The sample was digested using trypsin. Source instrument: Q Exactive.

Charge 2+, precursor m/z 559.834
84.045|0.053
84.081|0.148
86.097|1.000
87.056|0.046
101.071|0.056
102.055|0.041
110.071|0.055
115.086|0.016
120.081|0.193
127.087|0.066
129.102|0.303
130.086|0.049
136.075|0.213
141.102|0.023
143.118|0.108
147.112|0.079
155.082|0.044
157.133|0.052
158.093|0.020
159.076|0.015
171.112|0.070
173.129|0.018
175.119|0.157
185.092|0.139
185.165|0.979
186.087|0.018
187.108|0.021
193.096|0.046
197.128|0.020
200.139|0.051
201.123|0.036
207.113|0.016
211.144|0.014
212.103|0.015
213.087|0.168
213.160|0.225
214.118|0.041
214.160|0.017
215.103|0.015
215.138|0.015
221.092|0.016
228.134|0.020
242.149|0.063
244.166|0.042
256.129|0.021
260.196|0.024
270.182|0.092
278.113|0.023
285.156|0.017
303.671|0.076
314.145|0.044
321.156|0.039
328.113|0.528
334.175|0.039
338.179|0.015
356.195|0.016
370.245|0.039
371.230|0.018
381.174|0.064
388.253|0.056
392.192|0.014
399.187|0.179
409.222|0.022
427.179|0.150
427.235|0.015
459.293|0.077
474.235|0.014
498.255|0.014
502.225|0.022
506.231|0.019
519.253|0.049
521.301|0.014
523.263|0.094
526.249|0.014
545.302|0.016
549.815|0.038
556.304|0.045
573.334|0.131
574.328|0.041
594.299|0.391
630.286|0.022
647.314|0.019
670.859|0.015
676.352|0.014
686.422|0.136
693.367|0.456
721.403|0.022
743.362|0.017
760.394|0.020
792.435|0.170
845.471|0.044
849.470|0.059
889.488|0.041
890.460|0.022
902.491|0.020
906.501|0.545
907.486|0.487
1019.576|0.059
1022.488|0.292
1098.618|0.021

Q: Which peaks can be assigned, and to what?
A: imm. L/I (86.10), a(2) (185.17), y(8) (906.50), y(1)-H2O (129.10), b(2) (213.16), imm. Y (136.08), imm. K-NH3 (84.08), y(6) (686.42), y(5) (573.33), b(3) (270.18), y(1) (147.11), y(4) (459.29), y(9) (1019.58), y(7) (849.47), y(3) (388.25), imm. Q (101.07), imm. Q-NH3 (84.05), y(1)-NH3 (130.09), imm. N (87.06), y(5)-NH3 (556.30), internal-NAQ (314.15), y(8)-NH3 (889.49), internal-IGY (334.18), y(3)-H2O (370.25), y(2) (260.20), y(3)-NH3 (371.23)

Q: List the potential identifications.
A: VIGYLNAQLK, confident

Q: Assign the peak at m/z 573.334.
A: The peak at m/z 573.334 is y(5): the last 5 residues (NAQLK), charge 1+.

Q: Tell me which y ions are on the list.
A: y1, y2, y3, y4, y5, y6, y7, y8 and y9.

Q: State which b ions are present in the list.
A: b2 and b3.

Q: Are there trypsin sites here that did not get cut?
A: Zero.